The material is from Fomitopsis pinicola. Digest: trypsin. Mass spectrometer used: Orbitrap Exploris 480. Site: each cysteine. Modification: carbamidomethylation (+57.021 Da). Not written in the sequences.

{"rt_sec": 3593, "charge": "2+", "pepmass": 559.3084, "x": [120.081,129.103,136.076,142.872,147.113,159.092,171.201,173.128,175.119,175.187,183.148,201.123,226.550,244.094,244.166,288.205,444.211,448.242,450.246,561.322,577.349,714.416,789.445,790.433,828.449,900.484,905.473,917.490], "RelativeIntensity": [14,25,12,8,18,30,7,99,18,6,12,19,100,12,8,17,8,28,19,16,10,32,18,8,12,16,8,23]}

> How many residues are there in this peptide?
Residue count: 10.

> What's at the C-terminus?
K, lysine.

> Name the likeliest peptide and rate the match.
SLQDLITAEK, probability 99%

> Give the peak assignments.
y(1) (147.11), y(4) (448.24), y(5) (561.32), y(7) (789.45), y(8) (917.49), b(2) (201.12), b(4) (444.21), y(1)-H2O (129.10), y(8)-NH3 (900.48), y(8)-H2O++ (450.25), a(2) (173.13), internal-QD (244.09)

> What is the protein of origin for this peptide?
Eisosome component PIL1-domain-containing protein (FOMPIDRAFT_153426, S8FIM6, Fomitopsis schrenkii), residues 26 to 35.

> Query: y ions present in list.
y1, y4, y5, y7 and y8.

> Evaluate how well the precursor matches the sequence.
Since the calculated m/z is 559.3086, the error works out to -0.4 ppm.